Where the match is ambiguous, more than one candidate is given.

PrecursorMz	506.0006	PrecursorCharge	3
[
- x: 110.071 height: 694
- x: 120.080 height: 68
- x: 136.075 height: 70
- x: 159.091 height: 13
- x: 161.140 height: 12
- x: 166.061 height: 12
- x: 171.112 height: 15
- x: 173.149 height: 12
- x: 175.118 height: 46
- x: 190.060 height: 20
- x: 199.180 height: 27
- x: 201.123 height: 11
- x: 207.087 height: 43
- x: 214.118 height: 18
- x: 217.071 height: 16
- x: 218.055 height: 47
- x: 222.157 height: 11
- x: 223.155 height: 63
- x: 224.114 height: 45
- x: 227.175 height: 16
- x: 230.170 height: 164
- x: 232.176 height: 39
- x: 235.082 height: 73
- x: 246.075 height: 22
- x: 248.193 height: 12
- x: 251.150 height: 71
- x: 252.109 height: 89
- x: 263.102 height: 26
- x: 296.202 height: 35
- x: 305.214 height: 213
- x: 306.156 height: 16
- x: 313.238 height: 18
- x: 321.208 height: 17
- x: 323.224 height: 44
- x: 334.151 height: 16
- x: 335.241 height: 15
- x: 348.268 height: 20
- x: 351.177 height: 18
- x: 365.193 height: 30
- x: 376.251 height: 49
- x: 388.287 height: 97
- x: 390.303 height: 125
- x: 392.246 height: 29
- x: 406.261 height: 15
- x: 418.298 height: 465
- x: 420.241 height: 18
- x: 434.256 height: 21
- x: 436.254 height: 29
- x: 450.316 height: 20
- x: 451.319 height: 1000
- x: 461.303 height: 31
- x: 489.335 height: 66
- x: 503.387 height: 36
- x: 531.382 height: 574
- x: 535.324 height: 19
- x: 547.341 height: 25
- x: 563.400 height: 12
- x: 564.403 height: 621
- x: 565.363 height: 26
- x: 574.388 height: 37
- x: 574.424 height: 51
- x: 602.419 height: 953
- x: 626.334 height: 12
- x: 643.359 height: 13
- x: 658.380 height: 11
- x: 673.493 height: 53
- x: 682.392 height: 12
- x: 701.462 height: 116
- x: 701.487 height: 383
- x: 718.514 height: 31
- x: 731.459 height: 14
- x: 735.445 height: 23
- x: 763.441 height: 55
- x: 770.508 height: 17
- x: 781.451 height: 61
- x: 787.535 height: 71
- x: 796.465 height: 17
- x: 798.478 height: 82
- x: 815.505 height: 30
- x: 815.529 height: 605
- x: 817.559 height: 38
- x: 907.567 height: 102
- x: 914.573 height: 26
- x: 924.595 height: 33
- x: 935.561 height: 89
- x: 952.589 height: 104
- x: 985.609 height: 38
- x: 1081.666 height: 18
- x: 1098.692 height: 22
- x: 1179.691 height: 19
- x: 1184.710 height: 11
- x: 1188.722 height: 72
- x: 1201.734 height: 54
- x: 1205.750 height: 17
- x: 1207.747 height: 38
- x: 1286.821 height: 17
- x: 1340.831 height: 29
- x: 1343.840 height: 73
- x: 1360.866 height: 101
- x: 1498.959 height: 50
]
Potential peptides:
1. [TMTpro]-LLAVNHLK[TMTpro] (99%)
Modified residues: a TMTpro tag on the N-terminus and a TMTpro tag on K8
Error: +0.4 ppm
Backbone bonds with an ion: 7 of 7
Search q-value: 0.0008
Explained peaks: 451.32: y(1) +K[TMTpro] | 564.40: y(2) +L | 701.46: y(3) +H | 815.51: y(4) +N | 914.57: y(5) +V | 985.61: y(6) +A | 1098.69: y(7) +L | 418.30: b(1) +[TMTpro]-L | 531.38: b(2) +L | 602.42: b(3) +A | 701.49: b(4) +V | 815.53: b(5) +N | 952.59: b(6) +H | 798.48: y(4)-NH3 | 1081.67: y(7)-NH3 | 935.56: b(6)-NH3 | 390.30: a(1) | 503.39: a(2) | 574.42: a(3) | 673.49: a(4) | 787.54: a(5) | 924.60: a(6) | 171.11: int. AV | 214.12: int. VN | 223.16: int. HL-CO | 224.11: int. NH-CO | 251.15: int. HL | 252.11: int. NH | 351.18: int. VNH | 365.19: int. NHL | 110.07: immonium H | 305.21: intact tag

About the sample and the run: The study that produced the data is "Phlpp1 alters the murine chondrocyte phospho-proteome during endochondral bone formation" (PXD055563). The origin of the sample is Mus musculus. The sample: material: chondrocytes; extract: total protein (unenriched); fraction: 12. Protease: trypsin. Instrument of acquisition: Orbitrap Fusion Lumos.